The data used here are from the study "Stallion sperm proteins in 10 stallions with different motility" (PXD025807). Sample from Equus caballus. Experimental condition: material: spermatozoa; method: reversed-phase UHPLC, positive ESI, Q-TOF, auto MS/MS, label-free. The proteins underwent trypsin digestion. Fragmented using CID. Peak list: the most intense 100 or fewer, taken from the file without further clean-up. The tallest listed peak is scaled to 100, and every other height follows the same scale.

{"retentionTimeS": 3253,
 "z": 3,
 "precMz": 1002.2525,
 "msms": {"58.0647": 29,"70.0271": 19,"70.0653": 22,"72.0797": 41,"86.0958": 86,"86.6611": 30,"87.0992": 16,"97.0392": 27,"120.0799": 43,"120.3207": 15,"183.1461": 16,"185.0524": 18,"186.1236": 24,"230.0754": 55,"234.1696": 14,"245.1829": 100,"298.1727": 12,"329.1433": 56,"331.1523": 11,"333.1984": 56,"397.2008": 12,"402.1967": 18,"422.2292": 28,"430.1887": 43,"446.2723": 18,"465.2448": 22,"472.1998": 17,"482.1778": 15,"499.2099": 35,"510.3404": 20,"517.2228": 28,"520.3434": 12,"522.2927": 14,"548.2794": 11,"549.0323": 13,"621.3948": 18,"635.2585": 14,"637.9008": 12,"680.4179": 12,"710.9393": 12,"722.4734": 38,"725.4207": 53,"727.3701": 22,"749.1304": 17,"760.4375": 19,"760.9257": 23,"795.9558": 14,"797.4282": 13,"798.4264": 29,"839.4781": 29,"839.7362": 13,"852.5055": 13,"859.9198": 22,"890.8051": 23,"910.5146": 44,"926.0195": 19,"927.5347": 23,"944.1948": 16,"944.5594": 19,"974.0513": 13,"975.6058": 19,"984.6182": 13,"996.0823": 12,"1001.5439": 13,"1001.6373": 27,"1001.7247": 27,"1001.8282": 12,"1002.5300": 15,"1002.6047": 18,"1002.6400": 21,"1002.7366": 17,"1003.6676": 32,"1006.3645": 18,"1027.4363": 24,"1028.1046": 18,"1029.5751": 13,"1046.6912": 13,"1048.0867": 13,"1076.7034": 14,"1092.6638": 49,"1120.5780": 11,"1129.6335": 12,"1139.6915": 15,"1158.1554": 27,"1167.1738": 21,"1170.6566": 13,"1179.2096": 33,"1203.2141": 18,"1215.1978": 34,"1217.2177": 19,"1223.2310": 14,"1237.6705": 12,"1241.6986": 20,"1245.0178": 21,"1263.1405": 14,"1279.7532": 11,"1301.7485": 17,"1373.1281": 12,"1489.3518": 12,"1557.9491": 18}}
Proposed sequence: DNVTSPLPSLLVVIAAIFIGFFLGKFIL - 90%
Modifications: none
Monoisotopic mass: 3003.7453 Da
Mass error: -3.2 ppm
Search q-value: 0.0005
Observed mass: 3003.736 Da
Stretches of unproven order: D1-N2, P6-L7, P8-I17, F18-G24, K25-F26
What each peak is:
* 245.1829 = y2
* 86.0958 = imm L/I
* 329.1433 = b3
* 230.0754 = b2
* 120.0799 = imm F
* 430.1887 = b4
* 72.0797 = imm V
* 499.2099 = b5-H2O
* 517.2228 = b5
* 465.2448 = int. FIGF
* 70.0653 = imm P
* 402.1967 = a4
* 446.2723 = int. FLGK
* 621.3948 = int. PLPSLL
* 1301.7485 = y11
* 87.0992 = imm L/I isotope
* 1139.6915 = y21++
* 298.1727 = int. SPL
* 520.3434 = y4
* 1279.7532 = y24-NH3++
* 1120.5780 = b11-NH3